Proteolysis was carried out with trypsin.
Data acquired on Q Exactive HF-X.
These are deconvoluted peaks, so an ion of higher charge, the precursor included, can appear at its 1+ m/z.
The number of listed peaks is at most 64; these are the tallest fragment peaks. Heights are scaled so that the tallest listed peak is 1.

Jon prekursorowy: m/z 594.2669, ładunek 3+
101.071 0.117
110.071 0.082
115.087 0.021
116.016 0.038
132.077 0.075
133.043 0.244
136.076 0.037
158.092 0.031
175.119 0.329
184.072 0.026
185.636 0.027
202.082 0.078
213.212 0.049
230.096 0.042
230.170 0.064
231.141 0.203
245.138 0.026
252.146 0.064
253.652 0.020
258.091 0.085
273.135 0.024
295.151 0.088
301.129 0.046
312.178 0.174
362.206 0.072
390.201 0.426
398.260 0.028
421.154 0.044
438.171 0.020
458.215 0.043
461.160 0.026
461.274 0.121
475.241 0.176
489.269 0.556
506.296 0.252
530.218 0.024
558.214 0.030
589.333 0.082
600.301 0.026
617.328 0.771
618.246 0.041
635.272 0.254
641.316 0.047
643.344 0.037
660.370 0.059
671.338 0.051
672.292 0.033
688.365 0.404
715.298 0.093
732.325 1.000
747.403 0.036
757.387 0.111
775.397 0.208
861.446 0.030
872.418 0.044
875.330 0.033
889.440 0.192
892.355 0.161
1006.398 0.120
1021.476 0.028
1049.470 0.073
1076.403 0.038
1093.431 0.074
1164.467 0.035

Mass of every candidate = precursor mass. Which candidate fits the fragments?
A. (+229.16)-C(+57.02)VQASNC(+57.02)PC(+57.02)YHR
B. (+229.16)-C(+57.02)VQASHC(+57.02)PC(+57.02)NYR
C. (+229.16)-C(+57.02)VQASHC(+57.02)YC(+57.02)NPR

The answer is A. The counts of b and y ions that match are 16 for A, 9 for B and 9 for C.

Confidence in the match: 0.99
Fragment matches:
immonium Q 101.071
immonium H 110.071
immonium C(cam) 133.043
immonium Y 136.076
y1-NH3 158.092
y1 175.119
int. SN-H2O 184.072
int. SN 202.082
int. C(+57.02)P-CO 230.096
intact tag 230.170
int. C(+57.02)P 258.091
int. YH-CO 273.135
y2-NH3 295.151
int. YH 301.129
y2 312.178
a1 362.206
b1 390.201
int. PC(+57.02)Y 421.154
y6-NH3^2 438.171
y3-NH3 458.215
int. C(+57.02)YH 461.160
a2 461.274
y3 475.241
b2 489.269
int. PC(+57.02)YH 558.214
a3 589.333
b3-NH3 600.301
b3 617.328
y4-NH3 618.246
y4 635.272
a4 660.370
b4-NH3 671.338
b4 688.365
y5-NH3 715.298
y5 732.325
a5 747.403
b5-H2O 757.387
b5 775.397
a6 861.446
b6-NH3 872.418
y6-NH3 875.330
b6 889.440
y6 892.355
y7 1006.398
a7 1021.476
b7 1049.470
y8-NH3 1076.403
y8 1093.431
y9 1164.467